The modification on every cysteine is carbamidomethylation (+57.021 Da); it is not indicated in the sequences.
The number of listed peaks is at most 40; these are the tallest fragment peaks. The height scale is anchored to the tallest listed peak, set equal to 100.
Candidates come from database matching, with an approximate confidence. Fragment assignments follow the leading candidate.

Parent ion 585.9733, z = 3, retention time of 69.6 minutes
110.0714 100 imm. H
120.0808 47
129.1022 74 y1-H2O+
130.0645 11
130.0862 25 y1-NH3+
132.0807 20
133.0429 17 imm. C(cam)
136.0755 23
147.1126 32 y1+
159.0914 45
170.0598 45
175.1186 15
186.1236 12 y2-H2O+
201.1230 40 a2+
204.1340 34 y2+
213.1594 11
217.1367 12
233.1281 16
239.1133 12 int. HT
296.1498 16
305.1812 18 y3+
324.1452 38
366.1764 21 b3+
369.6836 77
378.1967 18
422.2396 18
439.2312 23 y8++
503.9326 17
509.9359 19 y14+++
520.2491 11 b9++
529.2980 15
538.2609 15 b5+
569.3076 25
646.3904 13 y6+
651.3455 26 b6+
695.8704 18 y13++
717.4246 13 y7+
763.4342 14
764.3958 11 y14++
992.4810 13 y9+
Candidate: DIHTALLDCANKVTGK
Match confidence: very high
Alternative assignments: n/a
Modifications: only the fixed ones
Chemical formula: C74H126N22O25S
Monoisotopic mass: 1754.8985 Da
Bond coverage: 11 of 15
Protein match: Mediator of RNA polymerase II transcription subunit 29 (MED29, Q9NX70)
Taxon: Homo sapiens
Precursor neutral mass: 1754.898 Da
Residues whose order the peaks leave open: D1-I2, T4-A5, N11-V13

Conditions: The origin of the sample is Homo sapiens. Conditions of this sample: method: strong cation exchange fractionation; extract: strong cation exchange peptide fraction; fraction: SCX fraction X. Cleavage enzyme: trypsin. Fragmentation used: HCD.